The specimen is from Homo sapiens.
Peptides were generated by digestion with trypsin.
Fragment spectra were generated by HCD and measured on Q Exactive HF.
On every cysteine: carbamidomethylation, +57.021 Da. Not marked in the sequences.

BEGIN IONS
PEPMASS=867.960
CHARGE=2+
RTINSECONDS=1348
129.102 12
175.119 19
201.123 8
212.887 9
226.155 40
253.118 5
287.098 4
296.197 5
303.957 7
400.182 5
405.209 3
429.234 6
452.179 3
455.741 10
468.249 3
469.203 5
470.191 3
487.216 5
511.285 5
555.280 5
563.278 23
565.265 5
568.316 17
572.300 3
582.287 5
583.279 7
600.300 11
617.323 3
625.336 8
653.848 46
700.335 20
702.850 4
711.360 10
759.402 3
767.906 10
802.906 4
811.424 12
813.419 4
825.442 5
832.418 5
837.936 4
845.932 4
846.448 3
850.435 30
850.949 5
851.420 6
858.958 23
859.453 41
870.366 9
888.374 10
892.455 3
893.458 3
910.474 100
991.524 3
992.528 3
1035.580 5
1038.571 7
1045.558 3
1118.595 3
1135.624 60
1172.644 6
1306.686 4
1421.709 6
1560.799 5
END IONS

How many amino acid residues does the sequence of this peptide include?
Length: 16 residues.

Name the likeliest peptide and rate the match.
LSLDGNPKPIHGTTER 0.99

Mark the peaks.
m/z 175.119: y1
m/z 201.123: b2
m/z 226.155: int(PK)
m/z 287.098: int(DGN)
m/z 296.197: b3-H2O
m/z 400.182: int(LDGN)
m/z 405.209: y3
m/z 429.234: b4
m/z 455.741: y8^2
m/z 468.249: b5-H2O
m/z 563.278: y5
m/z 568.316: y10^2
m/z 572.300: a6
m/z 582.287: b6-H2O
m/z 600.300: b6
m/z 625.336: y11^2
m/z 653.848: y12^2
m/z 700.335: y6
m/z 702.850: y13-NH3^2
m/z 711.360: y13^2
m/z 767.906: y14^2
m/z 802.906: y15-NH3^2
m/z 811.424: y15^2
m/z 813.419: y7
m/z 825.442: b8
m/z 858.958: precursor-H2O^2
m/z 859.453: precursor-NH3^2
m/z 892.455: y8-H2O
m/z 893.458: y8-H2O isotope
m/z 910.474: y8
m/z 1035.580: b10
m/z 1038.571: y9
m/z 1118.595: y10-NH3
m/z 1135.624: y10
m/z 1172.644: b11
m/z 1306.686: y12
m/z 1421.709: y13
m/z 1560.799: b15

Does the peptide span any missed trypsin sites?
It has none.

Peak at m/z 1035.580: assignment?
m/z 1035.580, ion b10, the first 10 residues (LSLDGNPKPI), charge 1+.

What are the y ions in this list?
y1, y3, y5, y6, y7, y8, y9, y10, y11, y12, y13, y14 and y15.

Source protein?
SPATS2-like protein (SPATS2L, Q9NUQ6), residues 158 to 173.